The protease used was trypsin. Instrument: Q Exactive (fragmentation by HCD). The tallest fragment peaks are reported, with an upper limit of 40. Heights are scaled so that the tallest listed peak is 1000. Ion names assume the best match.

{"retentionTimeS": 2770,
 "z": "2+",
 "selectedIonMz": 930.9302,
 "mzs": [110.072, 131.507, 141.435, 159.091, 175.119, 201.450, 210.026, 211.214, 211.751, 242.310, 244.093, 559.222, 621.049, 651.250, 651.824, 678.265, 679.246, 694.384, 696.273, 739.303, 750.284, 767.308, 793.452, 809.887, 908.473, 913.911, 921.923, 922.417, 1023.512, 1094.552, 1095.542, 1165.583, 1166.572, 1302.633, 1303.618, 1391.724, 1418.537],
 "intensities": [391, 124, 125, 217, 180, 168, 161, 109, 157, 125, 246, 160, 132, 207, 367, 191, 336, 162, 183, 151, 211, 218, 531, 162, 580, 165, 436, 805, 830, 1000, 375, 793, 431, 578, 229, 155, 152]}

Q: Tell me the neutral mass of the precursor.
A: Mass (neutral) 1859.846 Da, computed as (m/z − 1.00728) × 2.

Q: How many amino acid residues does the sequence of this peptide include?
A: Number of residues: 16.

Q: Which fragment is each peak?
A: 175.12 (y_1) | 694.38 (y_6) | 793.45 (y_7) | 908.47 (y_8) | 1023.51 (y_9) | 1094.55 (y_10) | 1165.58 (y_11) | 1302.63 (y_12) | 651.82 (y_12^2) | 244.09 (b_2) | 559.22 (b_4) | 696.27 (b_5) | 767.31 (b_6) | 678.27 (b_5-H2O) | 679.25 (b_5-NH3) | 750.28 (b_6-NH3) | 921.92 (precursor-H2O^2) | 922.42 (precursor-NH3^2) | 110.07 (Imm-H) | 159.09 (Imm-W)

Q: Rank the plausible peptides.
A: QDWEHAAN[+0.9840]DVSFATIR (confidence 0.99)

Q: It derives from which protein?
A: Signal transducer and activator of transcription 1-alpha/beta (STAT1, P42224), residues 41 to 56.

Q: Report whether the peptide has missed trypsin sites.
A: It has none.